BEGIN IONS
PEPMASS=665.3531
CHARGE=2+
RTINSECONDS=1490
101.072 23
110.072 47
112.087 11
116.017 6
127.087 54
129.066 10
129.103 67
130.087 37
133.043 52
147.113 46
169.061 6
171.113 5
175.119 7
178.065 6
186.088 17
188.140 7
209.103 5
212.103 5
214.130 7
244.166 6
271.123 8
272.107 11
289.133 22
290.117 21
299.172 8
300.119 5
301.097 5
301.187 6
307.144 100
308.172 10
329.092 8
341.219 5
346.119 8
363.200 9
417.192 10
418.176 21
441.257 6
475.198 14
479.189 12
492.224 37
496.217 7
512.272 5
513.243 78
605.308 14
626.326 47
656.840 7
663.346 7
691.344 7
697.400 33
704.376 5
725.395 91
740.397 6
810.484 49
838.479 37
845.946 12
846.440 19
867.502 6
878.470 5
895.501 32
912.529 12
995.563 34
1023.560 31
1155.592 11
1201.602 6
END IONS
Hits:
1) (cam)-RPSDIVIGQC(cam)K	85%
Modified residues: carbamidomethylation on the N-terminus and carbamidomethylation on C10; Calculated monoisotopic mass: 1328.6871 Da; Protein: Histidine-rich glycoprotein (hrg, A0A915VF08); Residues: 99-109; Species: Equus caballus
What each peak is:
  307.144 y2
  725.395 b6
  513.243 b4
  129.103 y1-H2O
  133.043 imm. C(cam)
  810.484 a7
  626.326 b5
  147.113 y1
  492.224 y4
  130.087 y1-NH3
  838.479 b7
  995.563 a9
  697.400 a6
  895.501 b8
  1023.560 b9
  101.072 imm. Q
  289.133 y2-H2O
  290.117 y2-NH3
  418.176 y3-NH3
  186.088 int(GQ)
  605.308 y5
  475.198 y4-NH3
  112.087 imm. R-NH3
  417.192 y3-H2O
  363.200 b6++
  299.172 int(IGQ)
  346.119 int(GQC(cam))
  496.217 b4-NH3
  214.130 b1
  656.840 precursor-NH3++
  867.502 a8
  171.113 int(IG)
  704.376 y6
  512.272 int(PSDIV)
  878.470 b8-NH3
  300.119 int(PSD)

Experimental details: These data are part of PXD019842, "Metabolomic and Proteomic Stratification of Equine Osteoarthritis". Source organism: Equus caballus. Proteins were cut into peptides with trypsin. The data come from Q Exactive.